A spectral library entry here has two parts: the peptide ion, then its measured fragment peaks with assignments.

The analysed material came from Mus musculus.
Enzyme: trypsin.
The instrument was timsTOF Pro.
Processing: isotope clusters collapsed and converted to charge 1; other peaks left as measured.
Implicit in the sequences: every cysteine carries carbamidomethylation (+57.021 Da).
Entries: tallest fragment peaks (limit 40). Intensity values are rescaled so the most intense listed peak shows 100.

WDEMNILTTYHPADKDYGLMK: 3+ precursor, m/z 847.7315
* (301.185,9)
* (302.111,23) <b(2)>
* (396.108,9)
* (414.131,9)
* (431.159,13) <b(3)>
* (562.196,27) <b(4)>
* (603.245,10)
* (611.319,11) <y(5)>
* (616.307,10)
* (631.212,11)
* (659.210,17) <b(5)-NH3>
* (744.297,9)
* (747.338,15)
* (772.295,17) <b(6)-NH3>
* (789.327,9) <b(6)>
* (843.728,10)
* (844.899,10)
* (854.435,10) <y(7)>
* (884.402,11) <b(7)-H2O>
* (973.971,9)
* (1056.988,10)
* (1057.535,8)
* (1069.448,9)
* (1085.491,10)
* (1121.036,21)
* (1137.565,38) <y(10)>
* (1179.052,18)
* (1250.632,8)
* (1274.619,19) <y(11)>
* (1640.803,12)
* (1752.864,100) <y(15)>
* (1865.952,26) <y(16)>
* (1915.830,10)
* (1979.992,79) <y(17)>
* (2111.033,24) <y(18)>
* (2222.050,8) <y(19)-H2O>
* (2302.062,8)
* (2355.115,38) <y(20)>
* (2507.139,22)
* (2524.153,78)
How sure: high